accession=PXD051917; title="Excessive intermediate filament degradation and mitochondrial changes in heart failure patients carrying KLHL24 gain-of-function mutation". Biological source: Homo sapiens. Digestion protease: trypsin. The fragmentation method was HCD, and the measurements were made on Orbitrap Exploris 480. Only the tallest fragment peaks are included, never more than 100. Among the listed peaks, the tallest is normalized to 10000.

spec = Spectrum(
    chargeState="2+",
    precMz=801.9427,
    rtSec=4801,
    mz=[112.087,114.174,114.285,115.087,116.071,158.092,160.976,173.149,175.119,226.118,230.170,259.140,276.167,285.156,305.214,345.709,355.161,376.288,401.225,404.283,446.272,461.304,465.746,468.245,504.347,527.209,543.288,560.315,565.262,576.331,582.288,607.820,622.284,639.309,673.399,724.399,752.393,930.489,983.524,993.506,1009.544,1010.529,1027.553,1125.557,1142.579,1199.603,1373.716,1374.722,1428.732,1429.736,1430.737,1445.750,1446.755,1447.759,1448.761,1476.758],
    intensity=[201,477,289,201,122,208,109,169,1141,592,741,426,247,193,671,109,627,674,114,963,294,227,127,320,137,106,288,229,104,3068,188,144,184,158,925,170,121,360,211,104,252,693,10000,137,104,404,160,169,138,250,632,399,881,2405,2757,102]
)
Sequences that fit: {"[TMTpro]-VGDPQELNGITR": "almost certain"}
Molecular formula: C62[13C]7H116N18[15N]2O23 | Bond coverage: 8 of 11 | Organism: Homo sapiens | Observed mass: 1601.871 Da
Interpreted peaks: 112.087 [Imm-R-NH3]; 158.092 [y1-NH3+]; 175.119 [y1+]; 226.118 [internal PQ]; 259.140 [y2-NH3+]; 276.167 [y2+]; 285.156 [internal LNG]; 305.214 [tag ion]; 355.161 [internal PQE]; 376.288 [a1+]; 404.283 [b1+]; 446.272 [y4+]; 461.304 [b2+]; 468.245 [internal PQEL]; 543.288 [y5-NH3+]; 560.315 [y5+]; 576.331 [b3+]; 582.288 [internal PQELN]; 639.309 [internal PQELNG]; 673.399 [y6+]; 930.489 [b6+]; 1009.544 [y9-H2O+]; 1010.529 [y9-NH3+]; 1027.553 [y9+]; 1125.557 [y10-NH3+]; 1142.579 [y10+]; 1199.603 [y11+]